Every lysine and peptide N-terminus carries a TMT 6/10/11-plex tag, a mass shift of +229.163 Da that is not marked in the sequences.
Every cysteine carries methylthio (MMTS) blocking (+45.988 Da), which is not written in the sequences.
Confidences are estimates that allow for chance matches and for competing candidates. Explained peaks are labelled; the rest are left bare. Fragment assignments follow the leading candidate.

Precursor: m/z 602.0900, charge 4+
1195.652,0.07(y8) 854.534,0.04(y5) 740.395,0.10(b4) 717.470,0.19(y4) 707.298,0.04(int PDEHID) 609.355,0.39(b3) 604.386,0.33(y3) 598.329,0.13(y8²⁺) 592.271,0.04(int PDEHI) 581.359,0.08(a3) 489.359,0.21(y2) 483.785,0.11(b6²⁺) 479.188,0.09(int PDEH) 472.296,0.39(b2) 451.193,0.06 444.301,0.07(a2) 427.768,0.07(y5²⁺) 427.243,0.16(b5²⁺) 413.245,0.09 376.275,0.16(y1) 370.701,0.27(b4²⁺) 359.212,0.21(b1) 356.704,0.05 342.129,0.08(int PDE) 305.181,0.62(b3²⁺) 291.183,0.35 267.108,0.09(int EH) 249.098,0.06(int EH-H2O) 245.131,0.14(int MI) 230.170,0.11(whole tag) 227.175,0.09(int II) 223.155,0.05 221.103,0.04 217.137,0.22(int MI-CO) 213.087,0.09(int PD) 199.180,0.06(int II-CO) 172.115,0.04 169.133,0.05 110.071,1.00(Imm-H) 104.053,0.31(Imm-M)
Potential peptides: {"ELHMIIMLPDEHIDLK": 0.99}
Formula: C103[13C]8H183N23[15N]2O29S2 | Monoisotopic mass: 2404.3264 Da | Precursor mass error: +1.9 ppm | Intensity explained: 89% | Bond coverage: 12 of 15 | Source protein: Serpin B6 (SERPINB6, A0A5F9DGV9) | Precursor neutral mass: 2404.331 Da | Stretches of unproven order: M7-L8, P9-E11

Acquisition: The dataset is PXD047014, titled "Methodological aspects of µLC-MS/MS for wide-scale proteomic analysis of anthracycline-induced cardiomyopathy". Organism: Oryctolagus cuniculus. The sample: strain: New Zealand White; material: left ventricular myocardium; tmt channels: daunorubicin-treated and saline control, 3 animals each. The protein sample was treated with trypsin for digestion. Data were collected with HCD fragmentation on Q Exactive.